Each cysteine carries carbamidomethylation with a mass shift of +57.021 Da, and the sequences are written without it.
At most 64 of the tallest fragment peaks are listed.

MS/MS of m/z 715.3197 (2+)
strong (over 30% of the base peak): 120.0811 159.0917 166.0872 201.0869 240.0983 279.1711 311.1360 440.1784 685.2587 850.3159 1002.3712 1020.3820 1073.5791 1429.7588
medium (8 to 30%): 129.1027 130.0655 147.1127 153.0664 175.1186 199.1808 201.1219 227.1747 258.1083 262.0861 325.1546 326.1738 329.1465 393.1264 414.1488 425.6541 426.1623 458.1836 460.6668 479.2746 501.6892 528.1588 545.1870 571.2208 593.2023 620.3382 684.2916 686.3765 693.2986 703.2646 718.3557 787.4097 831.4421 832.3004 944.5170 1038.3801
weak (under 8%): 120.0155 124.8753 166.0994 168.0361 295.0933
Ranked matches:
1. EQAEMGGM[+15.9949]STLLF (0.99)
PTMs: oxidation on M8
Cleavages seen: 8 of 12
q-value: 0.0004
Observed mass: 1428.625 Da
Fragment ions: 120.0811 [F immonium]; 166.0872 [y1+]; 199.1808 [int LL-CO]; 201.0869 [int AE]; 227.1747 [int LL]; 240.0983 [b2-H2O+]; 258.1083 [b2+]; 262.0861 [int GGM[+15.9949]]; 279.1711 [y2+]; 311.1360 [b3-H2O+]; 329.1465 [b3+]; 393.1264 [int MGGM[+15.9949]]; 440.1784 [b4-H2O+]; 458.1836 [b4+]; 571.2208 [b5-H2O+]; 685.2587 [b7-H2O+]; 703.2646 [b7+]; 832.3004 [b8-H2O+]; 850.3159 [b8+]; 1020.3820 [b10-H2O+]; 1038.3801 [b10+]

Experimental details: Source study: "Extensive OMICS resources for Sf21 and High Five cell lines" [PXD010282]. Species in the dataset: Spodoptera frugiperda and Trichoplusia ni. Recorded for this sample: strain: High Five; material: cells; extract: tryptic peptides, high pH reversed-phase prefractionated; method: MaxQuant Andromeda peak list, HCD FTMS. The protease used was trypsin. These are deconvoluted peaks, so an ion of higher charge, the precursor included, can appear at its 1+ m/z.